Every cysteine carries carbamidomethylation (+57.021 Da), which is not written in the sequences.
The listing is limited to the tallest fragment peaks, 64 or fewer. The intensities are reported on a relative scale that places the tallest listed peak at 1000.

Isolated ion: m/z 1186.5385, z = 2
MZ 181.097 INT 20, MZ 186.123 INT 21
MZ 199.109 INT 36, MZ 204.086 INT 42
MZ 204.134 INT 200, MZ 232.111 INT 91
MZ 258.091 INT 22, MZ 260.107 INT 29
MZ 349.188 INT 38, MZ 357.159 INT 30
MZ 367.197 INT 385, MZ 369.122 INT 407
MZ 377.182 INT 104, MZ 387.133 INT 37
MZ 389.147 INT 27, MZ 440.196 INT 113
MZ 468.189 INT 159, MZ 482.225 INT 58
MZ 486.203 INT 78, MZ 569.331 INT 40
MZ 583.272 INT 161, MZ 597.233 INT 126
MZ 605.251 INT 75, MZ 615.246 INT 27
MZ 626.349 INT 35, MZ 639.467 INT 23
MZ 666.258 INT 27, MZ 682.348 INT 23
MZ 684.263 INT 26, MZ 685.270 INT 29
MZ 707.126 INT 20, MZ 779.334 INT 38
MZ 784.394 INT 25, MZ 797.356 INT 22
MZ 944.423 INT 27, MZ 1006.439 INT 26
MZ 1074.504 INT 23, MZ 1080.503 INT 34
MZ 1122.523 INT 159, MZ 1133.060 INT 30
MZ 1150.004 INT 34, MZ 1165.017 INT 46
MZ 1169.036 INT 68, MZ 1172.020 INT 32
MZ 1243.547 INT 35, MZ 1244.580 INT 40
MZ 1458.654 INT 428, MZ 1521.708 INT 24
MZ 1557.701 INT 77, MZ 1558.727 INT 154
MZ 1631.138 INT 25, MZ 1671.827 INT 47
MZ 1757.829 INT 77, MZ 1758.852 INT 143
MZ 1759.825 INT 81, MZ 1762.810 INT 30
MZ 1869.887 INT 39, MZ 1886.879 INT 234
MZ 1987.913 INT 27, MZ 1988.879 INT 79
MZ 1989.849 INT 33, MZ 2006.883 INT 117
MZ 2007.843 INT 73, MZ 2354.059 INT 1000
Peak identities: no assignments
Suggested sequence: none found
Precursor neutral mass: 2371.062 Da

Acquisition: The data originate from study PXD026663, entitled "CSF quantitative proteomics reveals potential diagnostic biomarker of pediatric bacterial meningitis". This one is from Homo sapiens. Label-free proteomics of cerebrospinal fluid from children with bacterial meningitis, viral meningitis and non-infected hospital controls. The aim is to find proteins that distinguish bacterial meningitis from the other groups as diagnostic biomarkers. The sample: material: cerebrospinal fluid. The enzyme used for digestion was trypsin. The experiment used Q Exactive as its mass spectrometer. These are deconvoluted peaks, so an ion of higher charge, the precursor included, can appear at its 1+ m/z.